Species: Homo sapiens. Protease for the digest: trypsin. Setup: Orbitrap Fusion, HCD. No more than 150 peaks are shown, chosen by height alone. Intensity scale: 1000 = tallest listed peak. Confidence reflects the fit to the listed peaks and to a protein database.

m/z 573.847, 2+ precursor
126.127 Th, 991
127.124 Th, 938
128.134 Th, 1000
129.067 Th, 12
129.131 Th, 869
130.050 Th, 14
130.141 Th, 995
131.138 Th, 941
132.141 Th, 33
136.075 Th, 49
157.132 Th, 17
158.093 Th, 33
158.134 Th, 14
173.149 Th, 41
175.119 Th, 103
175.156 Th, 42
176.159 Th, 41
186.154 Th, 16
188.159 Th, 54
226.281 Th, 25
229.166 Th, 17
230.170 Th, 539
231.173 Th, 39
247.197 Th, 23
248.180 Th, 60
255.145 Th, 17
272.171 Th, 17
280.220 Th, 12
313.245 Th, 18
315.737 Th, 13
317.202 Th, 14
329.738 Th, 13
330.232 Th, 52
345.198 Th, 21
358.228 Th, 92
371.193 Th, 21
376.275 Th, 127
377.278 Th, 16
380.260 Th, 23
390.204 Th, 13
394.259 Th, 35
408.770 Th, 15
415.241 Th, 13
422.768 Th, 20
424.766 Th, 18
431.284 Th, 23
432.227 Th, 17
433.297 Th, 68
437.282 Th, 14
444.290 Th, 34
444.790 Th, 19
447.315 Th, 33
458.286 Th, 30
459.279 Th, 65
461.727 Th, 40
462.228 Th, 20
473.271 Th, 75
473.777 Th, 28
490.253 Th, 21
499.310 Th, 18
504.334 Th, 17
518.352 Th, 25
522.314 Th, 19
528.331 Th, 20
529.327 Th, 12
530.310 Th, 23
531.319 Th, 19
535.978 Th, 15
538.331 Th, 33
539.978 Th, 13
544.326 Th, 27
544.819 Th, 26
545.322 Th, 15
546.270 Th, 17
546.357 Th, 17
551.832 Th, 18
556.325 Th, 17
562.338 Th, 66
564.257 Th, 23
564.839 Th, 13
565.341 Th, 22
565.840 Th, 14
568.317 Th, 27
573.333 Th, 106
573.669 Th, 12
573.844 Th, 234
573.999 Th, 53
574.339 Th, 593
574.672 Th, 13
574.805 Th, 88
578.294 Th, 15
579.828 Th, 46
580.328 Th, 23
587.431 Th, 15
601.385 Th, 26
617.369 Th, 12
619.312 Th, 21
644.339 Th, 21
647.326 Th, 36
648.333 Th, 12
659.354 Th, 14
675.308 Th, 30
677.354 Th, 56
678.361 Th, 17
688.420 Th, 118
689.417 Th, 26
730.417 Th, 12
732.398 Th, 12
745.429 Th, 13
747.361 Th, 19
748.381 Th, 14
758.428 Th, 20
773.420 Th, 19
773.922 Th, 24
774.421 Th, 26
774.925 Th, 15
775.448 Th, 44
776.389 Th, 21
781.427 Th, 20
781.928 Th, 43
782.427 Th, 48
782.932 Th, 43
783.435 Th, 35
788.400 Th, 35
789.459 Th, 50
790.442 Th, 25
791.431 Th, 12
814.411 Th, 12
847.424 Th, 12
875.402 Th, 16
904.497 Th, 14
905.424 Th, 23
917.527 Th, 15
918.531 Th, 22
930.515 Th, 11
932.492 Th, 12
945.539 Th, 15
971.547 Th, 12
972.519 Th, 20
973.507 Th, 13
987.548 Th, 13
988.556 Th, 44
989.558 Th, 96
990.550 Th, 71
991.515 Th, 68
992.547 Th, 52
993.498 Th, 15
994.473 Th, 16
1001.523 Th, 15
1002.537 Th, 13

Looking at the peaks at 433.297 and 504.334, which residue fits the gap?
The distance between the peaks is 71.037, which fits the residue mass of alanine (A), 71.037.

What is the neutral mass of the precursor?
The expression (m/z − 1.00728) × 2 evaluates to 1145.679 Da.

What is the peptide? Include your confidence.
[TMT6plex]-QTPSAGK[TMT6plex] 0.95

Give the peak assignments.
tag reporter = 126.127 | tag reporter = 127.124 | tag reporter = 128.134 | tag reporter = 129.131 | tag reporter = 130.141 | tag reporter = 131.138 | tag reporter M+1 = 132.141 | cleaved tag = 230.170 | cleaved tag M+1 = 231.173 | a1 = 330.232 | b1 = 358.228 | y1 = 376.275 | y1 M+1 = 377.278 | a2 = 431.284 | y2 = 433.297 | b2 = 459.279 | y3 = 504.334 | a3 = 528.331 | b3 = 556.325 | prec-H2O^2 = 564.839 | prec-NH3^2 = 565.341 | prec-NH3^2 M+1 = 565.840 | prec^2 = 573.844 | y5 = 688.420 | y6 = 789.459

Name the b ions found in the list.
b1, b2 and b3.

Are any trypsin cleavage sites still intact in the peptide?
Count: 0.

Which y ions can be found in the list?
y1, y2, y3, y5 and y6.